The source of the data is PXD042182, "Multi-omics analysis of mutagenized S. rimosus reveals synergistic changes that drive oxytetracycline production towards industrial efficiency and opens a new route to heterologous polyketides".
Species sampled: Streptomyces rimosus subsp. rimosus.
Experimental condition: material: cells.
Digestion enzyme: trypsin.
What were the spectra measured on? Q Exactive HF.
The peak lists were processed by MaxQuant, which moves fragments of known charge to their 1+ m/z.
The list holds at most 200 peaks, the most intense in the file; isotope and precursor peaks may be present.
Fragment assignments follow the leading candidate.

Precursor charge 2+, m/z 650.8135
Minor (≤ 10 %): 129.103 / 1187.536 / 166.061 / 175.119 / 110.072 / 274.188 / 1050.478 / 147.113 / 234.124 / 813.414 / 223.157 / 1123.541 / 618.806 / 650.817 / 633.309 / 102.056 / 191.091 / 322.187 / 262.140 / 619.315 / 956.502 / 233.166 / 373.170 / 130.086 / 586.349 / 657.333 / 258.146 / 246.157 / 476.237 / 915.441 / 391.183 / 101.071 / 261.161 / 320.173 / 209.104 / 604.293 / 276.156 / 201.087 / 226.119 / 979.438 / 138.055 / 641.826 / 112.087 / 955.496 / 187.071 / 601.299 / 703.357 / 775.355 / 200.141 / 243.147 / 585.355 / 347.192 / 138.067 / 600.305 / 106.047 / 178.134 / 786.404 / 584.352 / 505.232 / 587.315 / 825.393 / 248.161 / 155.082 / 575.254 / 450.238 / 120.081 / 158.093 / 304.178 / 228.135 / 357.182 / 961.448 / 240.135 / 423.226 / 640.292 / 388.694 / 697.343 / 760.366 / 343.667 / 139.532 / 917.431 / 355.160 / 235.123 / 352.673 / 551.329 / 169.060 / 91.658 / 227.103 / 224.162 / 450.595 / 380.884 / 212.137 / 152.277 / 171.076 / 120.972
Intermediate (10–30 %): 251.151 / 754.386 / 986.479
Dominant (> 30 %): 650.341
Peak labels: 147.113 -> y1, 276.156 -> y2, 347.192 -> y3, 476.237 -> y4, 604.293 -> y5, 703.357 -> y6, 979.438 -> y8, 1050.478 -> y9, 1187.536 -> y10, 251.151 -> b2, 322.187 -> b3, 825.393 -> b7, 129.103 -> y1-H2O, 130.086 -> y1-NH3, 258.146 -> y2-H2O, 786.404 -> y7-CH4SO, 915.441 -> y8-CH4SO, 986.479 -> y9-CH4SO, 1123.541 -> y10-CH4SO, 304.178 -> b3-H2O, 223.157 -> a2, 650.817 -> prec++, 101.071 -> imm(Q), 102.056 -> imm(E), 110.072 -> imm(H), 224.162 -> a2 isotope
Candidates: {"LHAEM(ox)VQEAEK": "firm"}
PTMs: oxidation on M5
Molecular formula: C54H89N15O20S
Theoretical neutral mass: 1299.6129 Da
Precursor mass error: -0.3 ppm
Explained intensity: 32%
Backbone bonds with an ion: 9 of 10
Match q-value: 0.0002
Source protein: DUF885 domain-containing protein (SRIMR7_37235, A0ABY3ZEA7)
Protein positions: 267-277
Protein's organism: Streptomyces rimosus
Precursor neutral mass: 1299.612 Da
Residues whose order the peaks leave open: E4-M5